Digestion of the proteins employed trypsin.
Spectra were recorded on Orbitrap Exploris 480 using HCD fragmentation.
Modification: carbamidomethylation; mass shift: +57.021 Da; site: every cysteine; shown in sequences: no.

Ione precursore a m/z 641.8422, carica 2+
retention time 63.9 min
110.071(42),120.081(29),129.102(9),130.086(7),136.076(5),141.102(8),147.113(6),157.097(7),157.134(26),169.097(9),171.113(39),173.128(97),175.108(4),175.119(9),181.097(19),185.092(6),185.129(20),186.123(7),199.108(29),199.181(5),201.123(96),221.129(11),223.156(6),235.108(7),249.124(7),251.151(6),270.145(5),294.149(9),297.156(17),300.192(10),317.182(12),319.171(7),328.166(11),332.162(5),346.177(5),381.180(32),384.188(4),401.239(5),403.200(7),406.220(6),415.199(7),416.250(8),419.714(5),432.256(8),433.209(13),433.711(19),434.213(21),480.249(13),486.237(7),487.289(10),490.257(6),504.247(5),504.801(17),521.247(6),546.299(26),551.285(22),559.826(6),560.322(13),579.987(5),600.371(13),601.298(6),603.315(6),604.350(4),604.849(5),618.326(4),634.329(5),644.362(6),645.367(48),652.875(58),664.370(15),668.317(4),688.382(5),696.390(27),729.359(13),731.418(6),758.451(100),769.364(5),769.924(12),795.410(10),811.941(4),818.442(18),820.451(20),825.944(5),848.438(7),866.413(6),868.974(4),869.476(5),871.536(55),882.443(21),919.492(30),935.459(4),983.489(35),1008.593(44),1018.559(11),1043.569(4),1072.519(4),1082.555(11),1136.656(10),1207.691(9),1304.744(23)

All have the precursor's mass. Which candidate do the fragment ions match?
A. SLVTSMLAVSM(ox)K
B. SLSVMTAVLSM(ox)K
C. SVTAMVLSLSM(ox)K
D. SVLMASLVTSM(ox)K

Result: A, SLVTSMLAVSM(ox)K. Matched b and y ions stand at 13 for A, 6 for B, 3 for C and 5 for D.

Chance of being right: 0.99
Peak annotations: 147.113 y1; 294.149 y2; 381.180 y3; 480.249 y4; 551.285 y5; 664.370 y6; 795.410 y7; 882.443 y8; 983.489 y9; 1082.555 y10; 201.123 b2; 300.192 b3; 401.239 b4; 129.102 y1-H2O; 130.086 y1-NH3; 317.182 y3-CH4SO; 416.250 y4-CH4SO; 487.289 y5-CH4SO; 600.371 y6-CH4SO; 818.442 y8-CH4SO; 433.209 y8-NH3^2+; 919.492 y9-CH4SO; 1018.559 y10-CH4SO; 601.298 b6-H2O; 173.128 a2; 332.162 SML internal; 403.200 SMLA internal
Looks chimeric with: IAPTFSPAQHIIVNLSGR (3+), giving 175.119 y1; 185.129 b2; 319.171 y3; 432.256 y4; 546.299 y5; 645.367 y6; 758.451 y7; 871.536 y8; 1008.593 y9; 1136.656 y10; 1207.691 y11; 1304.744 y12